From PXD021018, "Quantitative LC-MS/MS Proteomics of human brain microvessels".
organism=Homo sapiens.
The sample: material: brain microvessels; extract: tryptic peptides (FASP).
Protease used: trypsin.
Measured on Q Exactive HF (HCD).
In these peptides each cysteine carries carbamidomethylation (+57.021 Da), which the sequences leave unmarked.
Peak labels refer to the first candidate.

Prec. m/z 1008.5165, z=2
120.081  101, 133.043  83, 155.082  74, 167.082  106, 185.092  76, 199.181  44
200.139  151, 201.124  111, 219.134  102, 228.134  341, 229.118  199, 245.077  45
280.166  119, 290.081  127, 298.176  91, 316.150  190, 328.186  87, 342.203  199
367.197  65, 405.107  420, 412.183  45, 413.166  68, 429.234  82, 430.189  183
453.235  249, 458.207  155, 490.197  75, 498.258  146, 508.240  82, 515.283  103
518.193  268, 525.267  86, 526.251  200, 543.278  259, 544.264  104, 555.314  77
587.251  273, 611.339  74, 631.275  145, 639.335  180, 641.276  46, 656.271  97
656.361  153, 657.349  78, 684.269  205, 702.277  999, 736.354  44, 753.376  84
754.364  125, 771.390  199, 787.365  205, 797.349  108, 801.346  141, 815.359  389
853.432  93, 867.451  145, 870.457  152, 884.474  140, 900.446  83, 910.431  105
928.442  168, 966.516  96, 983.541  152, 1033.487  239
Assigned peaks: 219.134 [y_2 +LS], 1033.487 [y_9], 228.134 [b_2 +NL], 430.189 [b_4 +SD], 543.278 [b_5 +L], 656.361 [b_6 +I], 771.390 [b_7 +D], 884.474 [b_8 +L], 983.541 [b_9 +V], 201.124 [y_2-H2O], 429.234 [y_4-H2O], 412.183 [b_4-H2O], 413.166 [b_4-NH3], 525.267 [b_5-H2O], 526.251 [b_5-NH3], 639.335 [b_6-NH3], 753.376 [b_7-H2O], 754.364 [b_7-NH3], 867.451 [b_8-NH3], 966.516 [b_9-NH3], 200.139 [a_2], 515.283 [a_5], 280.166 [internal PSL-H2O], 298.176 [internal PSL], 316.150 [internal LSD], 328.186 [internal DLV], 342.203 [internal DLI], 405.107 [internal CED], 458.207 [internal PSLC], 490.197 [internal SLCE], 518.193 [internal LCED], 587.251 [internal PSLCE], 702.277 [internal PSLCED], 133.043 [imm. C(cam)]
Call: NLSDLIDLVPSLCEDLLS (prob. 90%)
Intensity explained: 63% | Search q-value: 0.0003 | Protein: F-actin-capping protein subunit beta (CAPZB, P47756) | Residues: 24-41 | Protein's organism: Homo sapiens | Specificity: one end was not made by the enzyme | Order taken from the database: N1-L2, S3-D4, P10-L16, L17-S18